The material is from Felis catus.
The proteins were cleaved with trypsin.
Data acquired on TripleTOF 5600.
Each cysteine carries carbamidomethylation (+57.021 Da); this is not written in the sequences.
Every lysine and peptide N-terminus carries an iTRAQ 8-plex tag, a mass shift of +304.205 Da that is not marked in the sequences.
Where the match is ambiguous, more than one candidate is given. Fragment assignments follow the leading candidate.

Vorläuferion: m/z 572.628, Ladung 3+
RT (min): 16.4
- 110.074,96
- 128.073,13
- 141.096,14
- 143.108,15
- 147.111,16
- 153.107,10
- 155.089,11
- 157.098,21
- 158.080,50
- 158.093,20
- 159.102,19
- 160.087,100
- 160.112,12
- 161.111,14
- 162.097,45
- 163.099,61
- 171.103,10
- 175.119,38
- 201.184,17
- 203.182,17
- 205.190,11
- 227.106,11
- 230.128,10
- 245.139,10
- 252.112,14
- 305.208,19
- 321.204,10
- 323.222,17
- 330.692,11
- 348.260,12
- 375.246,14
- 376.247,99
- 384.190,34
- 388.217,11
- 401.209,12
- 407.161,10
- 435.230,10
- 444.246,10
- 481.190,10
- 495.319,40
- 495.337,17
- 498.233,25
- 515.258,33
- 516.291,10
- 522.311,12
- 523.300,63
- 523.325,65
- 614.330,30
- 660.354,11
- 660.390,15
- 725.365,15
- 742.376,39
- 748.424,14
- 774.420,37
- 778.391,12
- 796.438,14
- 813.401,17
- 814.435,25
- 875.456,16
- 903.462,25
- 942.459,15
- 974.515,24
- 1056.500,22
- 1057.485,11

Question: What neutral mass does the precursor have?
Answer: 1714.862 Da, where the mass equals 3 times (m/z − 1.00728).

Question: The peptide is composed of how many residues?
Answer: Residue count: 12.

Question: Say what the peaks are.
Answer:
- y1 +R, 175.119
- y3 +PE, 401.209
- y4 +N, 515.258
- y5 +V, 614.330
- y6 +Q, 742.376
- y8 +EA, 942.459
- y9 +N, 1056.500
- b1 +A, 376.247
- b2 +F, 523.325
- b3 +H, 660.390
- b3^2, 330.692
- b4 +N, 774.420
- b5 +E, 903.462
- b6 +A, 974.515
- y1-17, 158.093
- y3-17, 384.190
- y4-17, 498.233
- y6-17, 725.365
- a1, 348.260
- a2, 495.319
- immonium H, 110.074

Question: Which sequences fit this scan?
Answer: AFHNEAQVNPER (prob. 99%)

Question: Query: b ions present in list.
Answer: b1, b2, b3, b4, b5 and b6.

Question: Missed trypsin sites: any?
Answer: No missed sites.

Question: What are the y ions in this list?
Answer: y1, y3, y4, y5, y6, y8 and y9.

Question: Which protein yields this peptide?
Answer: T-complex protein 1 subunit alpha (TCP1, A0ABI7Z4U7), residues 483 to 494.